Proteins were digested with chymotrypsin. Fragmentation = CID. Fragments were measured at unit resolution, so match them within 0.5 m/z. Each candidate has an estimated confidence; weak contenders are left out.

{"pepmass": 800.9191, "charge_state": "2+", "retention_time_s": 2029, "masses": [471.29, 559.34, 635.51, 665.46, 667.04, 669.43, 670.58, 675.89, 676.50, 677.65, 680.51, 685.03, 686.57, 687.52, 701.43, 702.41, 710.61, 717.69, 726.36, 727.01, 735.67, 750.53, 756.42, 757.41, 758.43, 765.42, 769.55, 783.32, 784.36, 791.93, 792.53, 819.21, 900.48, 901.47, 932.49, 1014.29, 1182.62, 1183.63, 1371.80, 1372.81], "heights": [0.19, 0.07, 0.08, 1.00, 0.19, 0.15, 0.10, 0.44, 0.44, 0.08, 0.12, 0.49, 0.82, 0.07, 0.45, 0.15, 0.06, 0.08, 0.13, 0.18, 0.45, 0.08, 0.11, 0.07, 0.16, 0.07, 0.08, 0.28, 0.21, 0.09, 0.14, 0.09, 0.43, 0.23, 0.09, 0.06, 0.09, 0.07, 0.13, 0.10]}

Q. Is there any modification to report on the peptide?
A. No, there is none to report.

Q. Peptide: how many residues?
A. Peptide length = 16 residues.

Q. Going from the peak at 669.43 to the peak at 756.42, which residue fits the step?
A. gap=86.99; residue=serine (S); residue mass=87.03

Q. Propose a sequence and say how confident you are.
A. TQPRSVSGSPGQSVTI
ID confidence: very strong, 99%

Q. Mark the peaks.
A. b13++ at 635.51, b6+ at 669.43, b14++ at 685.03, y14++ at 686.57, y7+ at 701.43, y7+ 13C at 702.41, b15++ at 735.67, y15++ at 750.53, b7+ at 756.42, b7+ 13C at 757.41, precursor-H2O++ at 791.93, b9+ at 900.48, b9+ 13C at 901.47, y10+ at 932.49, b12+ at 1182.62, b12+ 13C at 1183.63, y14+ at 1371.80, y14+ 13C at 1372.81